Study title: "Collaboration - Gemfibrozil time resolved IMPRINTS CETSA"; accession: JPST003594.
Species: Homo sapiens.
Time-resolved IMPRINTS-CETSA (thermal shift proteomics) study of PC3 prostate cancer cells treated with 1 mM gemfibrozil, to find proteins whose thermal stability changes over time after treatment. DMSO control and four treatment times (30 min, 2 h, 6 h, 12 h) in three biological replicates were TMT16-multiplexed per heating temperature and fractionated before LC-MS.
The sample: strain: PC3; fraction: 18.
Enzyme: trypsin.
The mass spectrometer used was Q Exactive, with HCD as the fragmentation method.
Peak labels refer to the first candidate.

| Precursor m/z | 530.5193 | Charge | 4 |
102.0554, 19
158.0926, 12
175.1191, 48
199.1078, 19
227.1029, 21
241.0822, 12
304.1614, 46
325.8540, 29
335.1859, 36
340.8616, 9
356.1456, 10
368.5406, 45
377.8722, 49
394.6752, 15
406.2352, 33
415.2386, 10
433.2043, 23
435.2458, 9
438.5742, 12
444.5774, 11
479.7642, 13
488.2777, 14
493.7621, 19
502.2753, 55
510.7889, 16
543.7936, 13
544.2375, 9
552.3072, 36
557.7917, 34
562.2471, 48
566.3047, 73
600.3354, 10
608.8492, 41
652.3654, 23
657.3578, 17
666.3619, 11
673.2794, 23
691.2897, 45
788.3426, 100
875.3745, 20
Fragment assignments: 102.06 (immonium E) | 158.09 (y1-NH3) | 175.12 (y1) | 199.11 (internal PE-CO) | 227.10 (internal PE) | 304.16 (y2) | 335.19 (b5+++) | 356.15 (internal PEE) | 377.87 (b6+++) | 394.68 (y6++) | 433.20 (y3) | 444.58 (b8+++) | 493.76 (b5-NH3++) | 502.28 (b5++) | 544.24 (y4-H2O) | 557.79 (b6-NH3++) | 562.25 (y4) | 566.30 (b6++) | 657.36 (b8-H2O++) | 666.36 (b8++) | 673.28 (y5-H2O) | 691.29 (y5) | 788.34 (y6) | 875.37 (y7)
Peptide: [TMTpro]-RRPC[Carbamidomethyl]EQISPEEEER
Chance of being right: 0.99
Molecular formula: C80[13C]7H144N26[15N]2O31S | Mass error: +1.5 ppm | Intensity explained: 70% | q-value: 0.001 | Protein: Fos-related antigen 1 (FOSL1, P15407) | Location: 94-107 | Organism: Homo sapiens